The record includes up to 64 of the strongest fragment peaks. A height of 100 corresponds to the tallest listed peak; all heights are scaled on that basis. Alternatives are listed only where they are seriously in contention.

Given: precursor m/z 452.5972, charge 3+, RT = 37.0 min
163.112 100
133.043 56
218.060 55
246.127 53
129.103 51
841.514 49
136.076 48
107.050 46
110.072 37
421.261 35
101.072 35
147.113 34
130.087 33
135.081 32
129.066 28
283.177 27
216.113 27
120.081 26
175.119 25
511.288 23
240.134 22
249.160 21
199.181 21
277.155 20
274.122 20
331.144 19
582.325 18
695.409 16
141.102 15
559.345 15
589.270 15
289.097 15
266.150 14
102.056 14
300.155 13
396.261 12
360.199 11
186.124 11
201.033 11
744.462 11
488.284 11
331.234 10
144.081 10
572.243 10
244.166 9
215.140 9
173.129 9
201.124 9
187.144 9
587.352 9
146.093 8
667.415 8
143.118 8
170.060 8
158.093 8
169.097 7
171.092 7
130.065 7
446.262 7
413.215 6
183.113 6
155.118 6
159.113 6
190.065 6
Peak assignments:
133.043: imm C(cam)
129.103: y1-18
841.514: y7
421.261: y7^2
101.072: a2
147.113: y1
130.087: y1-17
129.066: b2
511.288: int(PK[Carbamidomethyl]LD)
331.144: int(GC[Carbamidomethyl]L)
582.325: int(PK[Carbamidomethyl]LDA)
695.409: int(PK[Carbamidomethyl]LDAL)
559.345: y5
289.097: b3
300.155: int(LDA)
396.261: int(IPK[Carbamidomethyl])
744.462: y6
331.234: y3
446.262: y4
Assignment: AGC[Carbamidomethyl]LIPK[Carbamidomethyl]LDALK
Assignment confidence: 90%
Modifications: carbamidomethylation on C3 and carbamidomethylation on K7; Error: +4.1 ppm; Matched intensity: 36%; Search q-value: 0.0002; Organism: Equus caballus; Precursor neutral mass: 1354.770 Da; Order taken from the database: A1-G2, A10-L11

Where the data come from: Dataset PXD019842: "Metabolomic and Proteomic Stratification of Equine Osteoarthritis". The sample analysed here came from Equus caballus. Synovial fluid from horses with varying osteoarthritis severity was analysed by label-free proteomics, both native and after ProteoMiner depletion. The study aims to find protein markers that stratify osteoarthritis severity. Digestion: trypsin. Analysis was carried out on Q Exactive.